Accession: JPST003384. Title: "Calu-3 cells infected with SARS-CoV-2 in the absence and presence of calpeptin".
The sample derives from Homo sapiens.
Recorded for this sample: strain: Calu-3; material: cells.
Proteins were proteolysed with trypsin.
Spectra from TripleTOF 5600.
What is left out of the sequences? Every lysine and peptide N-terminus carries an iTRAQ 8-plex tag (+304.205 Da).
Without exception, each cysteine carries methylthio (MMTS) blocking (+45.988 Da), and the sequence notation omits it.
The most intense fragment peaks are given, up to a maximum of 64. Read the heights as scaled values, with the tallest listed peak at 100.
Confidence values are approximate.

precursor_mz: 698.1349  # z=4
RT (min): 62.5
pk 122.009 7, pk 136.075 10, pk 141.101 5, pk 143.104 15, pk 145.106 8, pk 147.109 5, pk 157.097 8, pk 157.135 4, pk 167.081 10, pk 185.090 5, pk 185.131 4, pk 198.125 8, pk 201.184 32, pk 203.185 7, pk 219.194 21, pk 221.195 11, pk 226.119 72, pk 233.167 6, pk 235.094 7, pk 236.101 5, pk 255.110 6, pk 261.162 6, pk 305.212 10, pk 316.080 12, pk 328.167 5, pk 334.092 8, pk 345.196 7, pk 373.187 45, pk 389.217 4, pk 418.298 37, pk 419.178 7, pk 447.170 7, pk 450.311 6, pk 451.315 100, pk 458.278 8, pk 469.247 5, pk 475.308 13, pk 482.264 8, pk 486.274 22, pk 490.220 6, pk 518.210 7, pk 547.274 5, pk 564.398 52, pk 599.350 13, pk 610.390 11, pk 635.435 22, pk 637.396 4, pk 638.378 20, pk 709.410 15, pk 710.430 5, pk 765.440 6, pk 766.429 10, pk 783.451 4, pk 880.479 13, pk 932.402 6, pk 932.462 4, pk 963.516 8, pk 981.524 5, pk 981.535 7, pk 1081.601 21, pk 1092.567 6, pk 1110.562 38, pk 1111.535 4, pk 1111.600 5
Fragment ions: y1 +K (451.315) | y2 +I (564.398) | y3 +A (635.435) | y7 (1081.601) | b1 +L (418.298) | b2 +G (475.308) | b3 +Y (638.378) | b4 +A (709.410) | b5 +G (766.429) | b6 +N (880.479) | b7 +T (981.535) | b8 +E (1110.562) | b7-18 (963.516) | b8-18 (1092.567) | a3 (610.390) | PS-28 internal (157.097) | PS-18 internal (167.081) | PS internal (185.090) | PQ internal (226.119) | PQF internal (373.187) | QFI internal (389.217) | IPSC internal (447.170) | PSCIA internal (518.210) | PQFII internal (599.350) | Y immonium (136.075) | intact tag (305.212)
Match: LGYAGNTEPQFIIPSCIAIK [very strong, 99%]
PTMs: only the fixed ones
Elemental formula: C113[13C]14H205N29[15N]2O34S2
Theoretical neutral mass: 2788.5117 Da
Explained intensity: 65%
Bonds covered: 12 of 19
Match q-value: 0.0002
Protein's organism: Homo sapiens
Neutral mass: 2788.510 Da
Order not fixed by the main ion series: P9-I13, P14-I17